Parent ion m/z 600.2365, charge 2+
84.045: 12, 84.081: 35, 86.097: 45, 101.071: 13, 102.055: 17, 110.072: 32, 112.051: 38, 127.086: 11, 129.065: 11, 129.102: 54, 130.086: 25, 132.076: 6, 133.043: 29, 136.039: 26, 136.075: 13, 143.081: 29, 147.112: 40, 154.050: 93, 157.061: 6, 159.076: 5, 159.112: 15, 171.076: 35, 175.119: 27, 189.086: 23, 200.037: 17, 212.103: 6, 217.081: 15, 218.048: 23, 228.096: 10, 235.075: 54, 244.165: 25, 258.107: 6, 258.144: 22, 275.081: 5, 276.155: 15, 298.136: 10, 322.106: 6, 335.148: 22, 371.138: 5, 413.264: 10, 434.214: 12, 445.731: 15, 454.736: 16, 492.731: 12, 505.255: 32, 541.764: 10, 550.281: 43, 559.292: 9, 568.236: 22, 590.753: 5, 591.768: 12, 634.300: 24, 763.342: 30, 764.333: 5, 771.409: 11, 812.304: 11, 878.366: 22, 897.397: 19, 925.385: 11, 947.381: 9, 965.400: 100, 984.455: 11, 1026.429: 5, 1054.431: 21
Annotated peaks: 84.045 [imm. E-H2O] | 102.055 [imm. E] | 133.043 [imm. C(cam)] | 171.076 [b2-CH4SO] | 175.119 [y1] | 235.075 [b2] | 258.107 [b3-CH4SO] | 322.106 [b3] | 335.148 [y2] | 434.214 [y3] | 505.255 [y4] | 568.236 [parent-CH4SO²⁺] | 634.300 [y5] | 763.342 [y6] | 878.366 [y7] | 947.381 [y8-H2O] | 965.400 [y8]
Ranked matches:
1) SM(+15.99)SDEEAVC(+57.02)R, probability 99%
Modified residues: oxidation on M2 and carbamidomethylation on C9; Monoisotopic mass: 1198.4594 Da; Precursor error: -0.8 ppm; Protein match: Ribosomal protein L27 (GL50803_008462, A8B1T3); Protein positions: 54-63; Taxon: Giardia intestinalis

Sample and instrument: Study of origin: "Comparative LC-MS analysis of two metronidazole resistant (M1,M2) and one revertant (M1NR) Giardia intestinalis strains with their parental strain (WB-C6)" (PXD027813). The material is from Giardia lamblia ATCC 50803. Experimental condition: material: trophozoite cells; medium: TYI-S-33; strain: WB-C6; genotype: parental, metronidazole sensitive. Protein digestion was performed with trypsin. Precursors were fragmented using HCD; instrument: Q Exactive Plus.